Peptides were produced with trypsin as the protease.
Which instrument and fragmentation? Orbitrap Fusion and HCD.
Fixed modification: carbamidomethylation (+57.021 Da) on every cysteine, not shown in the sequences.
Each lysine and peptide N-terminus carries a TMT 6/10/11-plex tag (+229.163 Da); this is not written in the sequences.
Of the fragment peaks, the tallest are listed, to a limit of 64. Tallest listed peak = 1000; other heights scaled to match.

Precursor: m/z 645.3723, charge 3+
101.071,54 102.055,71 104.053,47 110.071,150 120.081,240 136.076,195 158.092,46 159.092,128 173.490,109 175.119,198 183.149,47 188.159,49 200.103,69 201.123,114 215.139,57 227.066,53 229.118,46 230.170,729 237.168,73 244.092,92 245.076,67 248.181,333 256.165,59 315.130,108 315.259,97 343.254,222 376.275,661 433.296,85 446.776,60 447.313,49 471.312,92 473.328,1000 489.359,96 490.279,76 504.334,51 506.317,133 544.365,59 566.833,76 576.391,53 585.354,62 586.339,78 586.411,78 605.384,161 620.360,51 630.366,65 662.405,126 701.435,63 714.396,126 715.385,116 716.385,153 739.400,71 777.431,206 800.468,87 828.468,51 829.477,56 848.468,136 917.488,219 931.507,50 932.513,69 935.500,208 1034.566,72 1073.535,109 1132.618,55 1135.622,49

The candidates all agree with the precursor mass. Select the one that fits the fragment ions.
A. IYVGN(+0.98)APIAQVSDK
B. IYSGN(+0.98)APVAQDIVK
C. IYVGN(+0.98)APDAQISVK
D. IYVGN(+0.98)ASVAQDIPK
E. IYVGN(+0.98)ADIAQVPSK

D = IYVGN(+0.98)ASVAQDIPK.

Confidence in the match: 0.99
Fragment matches: y2 = 473.328; tag ion = 230.170; y1 = 376.275; b1 = 343.254; b7-H2O = 917.488; b7 = 935.500; b5 = 777.431; imm Y = 136.076; b3 = 605.384; b6 = 848.468; b2 = 506.317; b4 = 662.405; DI-CO internal = 201.123; AQD internal = 315.130; a1 = 315.259; QD internal = 244.092; y3 = 586.411; y2++ = 237.168; b8 = 1034.566; AQ internal = 200.103; y4 = 701.435; imm Q = 101.071; DI internal = 229.118